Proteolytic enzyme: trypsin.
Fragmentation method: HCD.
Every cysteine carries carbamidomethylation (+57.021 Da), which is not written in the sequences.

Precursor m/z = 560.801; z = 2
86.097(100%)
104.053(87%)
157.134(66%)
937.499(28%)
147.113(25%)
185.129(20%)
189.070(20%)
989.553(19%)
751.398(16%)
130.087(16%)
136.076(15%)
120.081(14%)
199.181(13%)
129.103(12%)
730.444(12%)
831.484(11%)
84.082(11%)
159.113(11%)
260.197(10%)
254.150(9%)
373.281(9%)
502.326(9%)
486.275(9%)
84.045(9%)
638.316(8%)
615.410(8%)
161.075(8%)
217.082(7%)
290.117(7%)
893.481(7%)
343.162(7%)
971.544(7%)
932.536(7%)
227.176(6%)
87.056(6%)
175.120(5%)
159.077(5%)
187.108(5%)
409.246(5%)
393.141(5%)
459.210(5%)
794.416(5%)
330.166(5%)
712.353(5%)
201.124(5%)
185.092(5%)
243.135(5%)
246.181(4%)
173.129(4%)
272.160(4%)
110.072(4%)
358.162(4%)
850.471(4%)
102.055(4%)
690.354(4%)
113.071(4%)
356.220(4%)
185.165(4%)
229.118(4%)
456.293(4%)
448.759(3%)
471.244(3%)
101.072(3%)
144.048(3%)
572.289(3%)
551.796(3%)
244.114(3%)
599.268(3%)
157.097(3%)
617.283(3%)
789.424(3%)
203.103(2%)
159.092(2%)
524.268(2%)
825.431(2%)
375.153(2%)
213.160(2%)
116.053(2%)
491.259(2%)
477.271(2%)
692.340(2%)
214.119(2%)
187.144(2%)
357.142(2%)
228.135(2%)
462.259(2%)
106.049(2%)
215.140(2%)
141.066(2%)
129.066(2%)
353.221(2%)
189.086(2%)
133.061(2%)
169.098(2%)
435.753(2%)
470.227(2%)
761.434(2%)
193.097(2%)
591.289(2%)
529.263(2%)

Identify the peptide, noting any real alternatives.
1. MGTTDIELLK [99%]

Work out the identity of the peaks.
84.045 -> imm E-H2O | 84.082 -> imm K-NH3 | 86.097 -> imm L/I | 102.055 -> imm E | 104.053 -> imm M | 129.103 -> y1-H2O | 130.087 -> y1-NH3 | 141.066 -> int(GT-H2O) | 147.113 -> y1 | 159.077 -> int(GT) | 161.075 -> a2 | 185.092 -> int(TT-H2O) | 189.070 -> b2 | 189.086 -> int(TD-CO) | 199.181 -> int(LL-CO) | 201.124 -> int(DI-CO) | 203.103 -> int(TT) | 215.140 -> int(IE-CO) | 217.082 -> int(TD) | 227.176 -> int(LL) | 229.118 -> int(DI) | 243.135 -> int(IE) | 260.197 -> y2 | 290.117 -> b3 | 330.166 -> int(TDI) | 356.220 -> int(IEL) | 358.162 -> int(DIE) | 373.281 -> y3 | 375.153 -> int(GTTD) | 459.210 -> int(TDIE) | 471.244 -> int(DIEL) | 486.275 -> y9-H2O(2+) | 502.326 -> y4 | 551.796 -> prec-H2O(2+) | 615.410 -> y5 | 831.484 -> y7 | 932.536 -> y8 | 971.544 -> y9-H2O | 989.553 -> y9
Further peaks fit a co-eluting peptide: AISVLNDYVK (2+), giving 185.129 -> b2 | 246.181 -> y2 | 272.160 -> b3 | 409.246 -> y3 | 638.316 -> y5 | 751.398 -> y6 | 850.471 -> y7 | 937.499 -> y8